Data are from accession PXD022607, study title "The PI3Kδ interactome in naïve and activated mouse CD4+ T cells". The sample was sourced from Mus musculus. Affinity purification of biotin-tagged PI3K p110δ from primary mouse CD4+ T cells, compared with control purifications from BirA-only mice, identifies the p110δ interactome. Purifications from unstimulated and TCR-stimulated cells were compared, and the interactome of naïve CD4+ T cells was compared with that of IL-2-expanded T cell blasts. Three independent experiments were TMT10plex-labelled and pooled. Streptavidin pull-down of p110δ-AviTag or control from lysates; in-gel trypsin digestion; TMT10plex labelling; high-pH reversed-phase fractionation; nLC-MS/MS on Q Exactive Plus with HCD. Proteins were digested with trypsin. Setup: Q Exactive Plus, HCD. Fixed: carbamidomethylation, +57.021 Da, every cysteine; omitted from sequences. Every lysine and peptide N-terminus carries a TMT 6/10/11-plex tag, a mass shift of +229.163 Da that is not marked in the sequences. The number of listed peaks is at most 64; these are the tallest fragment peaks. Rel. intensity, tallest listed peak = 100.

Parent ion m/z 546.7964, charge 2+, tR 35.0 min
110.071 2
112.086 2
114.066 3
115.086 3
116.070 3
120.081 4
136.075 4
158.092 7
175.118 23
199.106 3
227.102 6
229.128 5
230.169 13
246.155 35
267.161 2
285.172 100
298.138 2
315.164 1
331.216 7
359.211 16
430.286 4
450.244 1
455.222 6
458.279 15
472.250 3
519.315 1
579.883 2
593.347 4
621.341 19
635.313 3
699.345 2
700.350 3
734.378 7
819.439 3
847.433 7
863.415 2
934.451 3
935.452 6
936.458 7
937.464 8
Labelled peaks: imm. R-NH3 at 112.086 | imm. Y at 136.075 | y1-NH3 at 158.092 | y1 at 175.118 | int. PE-CO at 199.106 | int. PE at 227.102 | y2-NH3 at 229.128 | tag ion at 230.169 | y2 at 246.155 | int. PEA at 298.138 | a1 at 331.216 | b1 at 359.211 | a2 at 430.286 | y4-NH3 at 455.222 | b2 at 458.279 | y4 at 472.250 | a3 at 593.347 | b3 at 621.341 | y5 at 635.313 | y6 at 734.378 | a5 at 819.439 | b5 at 847.433
Ranking:
- EVYPEAR (99%)
PTMs: only the fixed ones; Formula: C46[13C]4H78N11[15N]O15; Mass error: -2.9 ppm; Share of listed intensity explained: 56%; Cleavages seen: 5 of 6; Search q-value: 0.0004; Measured neutral mass: 1091.578 Da; Residues the ladder does not order: P4-E5